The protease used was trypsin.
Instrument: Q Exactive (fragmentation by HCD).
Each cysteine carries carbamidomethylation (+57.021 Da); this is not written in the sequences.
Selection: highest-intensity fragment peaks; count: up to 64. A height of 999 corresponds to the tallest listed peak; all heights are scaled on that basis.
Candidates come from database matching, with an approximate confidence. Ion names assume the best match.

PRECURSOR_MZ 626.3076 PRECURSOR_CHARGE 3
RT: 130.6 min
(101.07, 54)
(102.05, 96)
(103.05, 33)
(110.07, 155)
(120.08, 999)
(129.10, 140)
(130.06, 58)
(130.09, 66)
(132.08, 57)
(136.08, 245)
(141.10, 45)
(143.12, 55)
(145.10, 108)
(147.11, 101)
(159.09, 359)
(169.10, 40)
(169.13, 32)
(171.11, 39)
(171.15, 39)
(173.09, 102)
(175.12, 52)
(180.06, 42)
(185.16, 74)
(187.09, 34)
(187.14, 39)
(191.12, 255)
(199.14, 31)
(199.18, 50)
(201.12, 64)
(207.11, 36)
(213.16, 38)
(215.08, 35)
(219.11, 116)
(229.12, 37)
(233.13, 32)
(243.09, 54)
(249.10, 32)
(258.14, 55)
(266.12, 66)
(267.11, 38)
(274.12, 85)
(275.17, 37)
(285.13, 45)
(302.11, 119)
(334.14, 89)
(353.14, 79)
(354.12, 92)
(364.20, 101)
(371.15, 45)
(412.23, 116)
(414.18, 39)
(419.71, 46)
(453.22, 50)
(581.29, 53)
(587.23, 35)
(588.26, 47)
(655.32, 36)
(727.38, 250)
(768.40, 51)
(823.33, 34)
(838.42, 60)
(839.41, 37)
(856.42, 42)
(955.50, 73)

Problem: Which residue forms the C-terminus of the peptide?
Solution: K, lysine.

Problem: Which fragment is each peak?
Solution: y1 at 147.11 | y2 at 275.17 | y3 at 412.23 | y6 at 727.38 | y6(2+) at 364.20 | y7 at 856.42 | y8 at 955.50 | b2 at 219.11 | b3 at 334.14 | y1-H2O at 129.10 | y1-NH3 at 130.09 | y2-NH3 at 258.14 | y7-H2O at 838.42 | y7-NH3 at 839.41 | y7-H2O(2+) at 419.71 | a2 at 191.12 | internal PA-CO at 141.10 | internal AV-CO at 143.12 | internal TA-CO at 145.10 | internal PA at 169.10 | internal AV at 171.11 | internal VV-CO at 171.15 | internal TA at 173.09 | internal VV at 199.14 | internal VE-CO at 201.12 | internal VE at 229.12 | internal HQ at 266.12 | internal DW-CO at 274.12 | internal FH at 285.13 | internal DW at 302.11 | internal PAFH at 453.22 | imm Q at 101.07 | imm E at 102.05 | imm H at 110.07 | imm F at 120.08 | imm W at 159.09

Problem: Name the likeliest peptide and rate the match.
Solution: FADWMTAVVEPAFHQK (99%)

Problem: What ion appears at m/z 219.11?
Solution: At m/z 219.11: b2, corresponding to the first 2 residues (FA), charge 1+.